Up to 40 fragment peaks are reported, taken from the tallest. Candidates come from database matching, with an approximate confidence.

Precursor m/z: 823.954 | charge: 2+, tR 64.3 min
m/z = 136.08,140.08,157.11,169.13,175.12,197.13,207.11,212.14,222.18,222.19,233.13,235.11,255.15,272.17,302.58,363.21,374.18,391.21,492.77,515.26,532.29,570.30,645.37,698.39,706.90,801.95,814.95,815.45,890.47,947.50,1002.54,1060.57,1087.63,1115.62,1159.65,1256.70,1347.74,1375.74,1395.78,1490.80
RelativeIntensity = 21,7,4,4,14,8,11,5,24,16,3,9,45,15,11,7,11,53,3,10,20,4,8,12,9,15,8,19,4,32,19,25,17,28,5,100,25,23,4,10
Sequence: YARPVLGGSTLPYPR
Reliability: confident
Modified residues: none | Precursor neutral mass: 1645.893 Da | Stretches of unproven order: Y1-A2, G8-T10, P12-Y13
Peak assignments: 136.08 [imm Y], 157.11 [y1-H2O], 169.13 [int(PV-CO)], 175.12 [y1], 197.13 [int(PV)], 207.11 [a2], 235.11 [b2], 255.15 [y2-NH3], 272.17 [y2], 363.21 [a3], 374.18 [b3-NH3], 391.21 [b3], 492.77 [b10-H2O++], 515.26 [y4-NH3], 532.29 [y4], 570.30 [b5-NH3], 645.37 [y5], 698.39 [y13-NH3++], 706.90 [y13++], 814.95 [precursor-H2O++], 815.45 [precursor-NH3++], 890.47 [y8], 947.50 [y9], 1002.54 [b10], 1060.57 [y10], 1087.63 [a11], 1115.62 [b11], 1159.65 [y11], 1256.70 [y12], 1347.74 [a13], 1375.74 [b13], 1395.78 [y13-NH3]

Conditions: Sample: Cajanus cajan. Recorded for this sample: material: leaf. Digestion protease: trypsin. Spectrometer: Q Exactive HF.